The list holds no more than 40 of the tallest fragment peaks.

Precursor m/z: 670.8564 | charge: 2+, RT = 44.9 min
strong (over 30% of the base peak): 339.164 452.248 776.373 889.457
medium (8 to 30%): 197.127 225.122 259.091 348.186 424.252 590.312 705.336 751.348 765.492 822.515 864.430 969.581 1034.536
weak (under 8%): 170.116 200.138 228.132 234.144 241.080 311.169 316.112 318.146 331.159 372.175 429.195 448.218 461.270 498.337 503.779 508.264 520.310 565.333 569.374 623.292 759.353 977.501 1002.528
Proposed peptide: [Gln->pyro-Glu]-QINLIADEINSK
Match confidence: secure
Elemental formula: C58H97N15O21
Calculated monoisotopic mass: 1339.6983 Da
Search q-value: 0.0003
Observed mass: 1339.698 Da
Order not fixed by the main ion series: Q1-I2, S11-K12
Assignments: 776.373 -> y7+, 339.164 -> b3+, 889.457 -> y8+, 452.248 -> b4+, 424.252 -> a4+, 705.336 -> y6+, 348.186 -> y3+, 590.312 -> y5+, 225.122 -> b2+, 197.127 -> a2+, 565.333 -> b5+, 316.112 -> ADE internal, 461.270 -> y4+, 234.144 -> y2+, 759.353 -> y7-NH3+, 429.195 -> IADE internal, 200.138 -> IN-CO internal, 228.132 -> IN internal, 331.159 -> y3-NH3+, 311.169 -> a3+
Probably mixed in: SAM[Oxidation]GLIQDWFR [z=2] - 508.264 -> y3+, 623.292 -> y4+, 751.348 -> y5+, 864.430 -> y6+, 1034.536 -> y8+

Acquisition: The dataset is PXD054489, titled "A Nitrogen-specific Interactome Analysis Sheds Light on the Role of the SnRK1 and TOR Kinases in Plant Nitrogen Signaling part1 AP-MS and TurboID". The sample was taken from Arabidopsis thaliana. Conditions of this sample: strain: PSB-D cell culture; material: cell suspension culture cells. The digesting enzyme was trypsin. Acquisition instrument: Q Exactive.